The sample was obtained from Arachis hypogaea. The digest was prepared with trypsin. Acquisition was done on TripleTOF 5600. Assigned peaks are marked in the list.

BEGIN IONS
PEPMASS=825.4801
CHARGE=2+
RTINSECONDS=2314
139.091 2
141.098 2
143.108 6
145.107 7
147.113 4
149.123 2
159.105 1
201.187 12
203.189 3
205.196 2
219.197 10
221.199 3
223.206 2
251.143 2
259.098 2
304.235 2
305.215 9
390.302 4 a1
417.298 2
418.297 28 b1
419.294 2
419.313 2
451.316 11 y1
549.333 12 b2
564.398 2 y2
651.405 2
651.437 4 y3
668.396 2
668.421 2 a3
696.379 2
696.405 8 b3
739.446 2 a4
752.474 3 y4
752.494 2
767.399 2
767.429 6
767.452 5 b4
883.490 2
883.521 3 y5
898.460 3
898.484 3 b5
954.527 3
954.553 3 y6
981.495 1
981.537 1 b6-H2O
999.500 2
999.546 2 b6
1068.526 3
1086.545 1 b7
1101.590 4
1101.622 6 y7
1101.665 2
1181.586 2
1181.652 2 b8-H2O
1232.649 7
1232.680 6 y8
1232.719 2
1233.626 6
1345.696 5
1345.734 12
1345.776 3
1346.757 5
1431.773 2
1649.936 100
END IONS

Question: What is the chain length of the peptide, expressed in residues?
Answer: 9 amino acid residues.

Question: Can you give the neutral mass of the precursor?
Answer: 1648.946 Da [(m/z − 1.00728) × 2].

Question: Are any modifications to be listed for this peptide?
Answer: Yes, this peptide has an iTRAQ 8-plex tag on the N-terminus and an iTRAQ 8-plex tag on K9.

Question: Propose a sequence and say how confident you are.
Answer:
* (itraq8)-IMFAMTSIK(itraq8) (near certain, 99%)

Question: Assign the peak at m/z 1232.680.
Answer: The ion at m/z 1232.680 is y8, corresponding to the last 8 residues (MFAMTSIK), charge 1+.

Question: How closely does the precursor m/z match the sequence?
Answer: Against the calculated m/z of 825.4826, the error is -3.0 ppm.

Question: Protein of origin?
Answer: 40S ribosomal protein S18 (Ahy_A09g041659, A0A445BDE3), residues 36 to 44 (other genes whose proteins hold it: 1).